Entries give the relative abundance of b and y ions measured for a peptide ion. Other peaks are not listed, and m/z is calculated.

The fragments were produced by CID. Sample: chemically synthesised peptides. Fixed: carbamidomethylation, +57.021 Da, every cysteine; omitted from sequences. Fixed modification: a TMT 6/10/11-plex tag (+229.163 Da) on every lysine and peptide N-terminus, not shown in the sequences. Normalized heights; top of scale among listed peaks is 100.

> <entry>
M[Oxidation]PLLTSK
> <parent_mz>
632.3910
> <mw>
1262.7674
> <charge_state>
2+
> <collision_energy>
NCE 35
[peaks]
m_z=376.276, abundance=10, ion=y1
m_z=377.206, abundance=33, ion=b1
m_z=463.308, abundance=11, ion=y2
m_z=564.355, abundance=18, ion=y3
m_z=587.342, abundance=6, ion=b3
m_z=677.440, abundance=13, ion=y4
m_z=700.427, abundance=6, ion=b4
m_z=790.524, abundance=3, ion=y5
m_z=801.474, abundance=3, ion=b5
m_z=887.576, abundance=100, ion=y6
m_z=888.506, abundance=47, ion=b6
//

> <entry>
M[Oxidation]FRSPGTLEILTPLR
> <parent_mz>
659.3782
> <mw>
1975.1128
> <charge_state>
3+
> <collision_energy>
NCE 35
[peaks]
m_z=599.388, abundance=50, ion=y5
m_z=632.831, abundance=100, ion=b9 2+
m_z=712.472, abundance=50, ion=y6
m_z=796.439, abundance=50, ion=b12 2+
//

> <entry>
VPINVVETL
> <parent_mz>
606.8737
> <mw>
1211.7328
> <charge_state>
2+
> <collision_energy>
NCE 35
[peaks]
m_z=233.150, abundance=37, ion=y2
m_z=329.239, abundance=19, ion=b1
m_z=362.192, abundance=25, ion=y3
m_z=426.291, abundance=94, ion=b2
m_z=461.261, abundance=19, ion=y4
m_z=539.375, abundance=12, ion=b3
m_z=653.418, abundance=12, ion=b4
m_z=674.372, abundance=6, ion=y6
m_z=752.487, abundance=62, ion=b5
m_z=851.555, abundance=87, ion=b6
m_z=884.509, abundance=19, ion=y8
m_z=980.598, abundance=100, ion=b7
//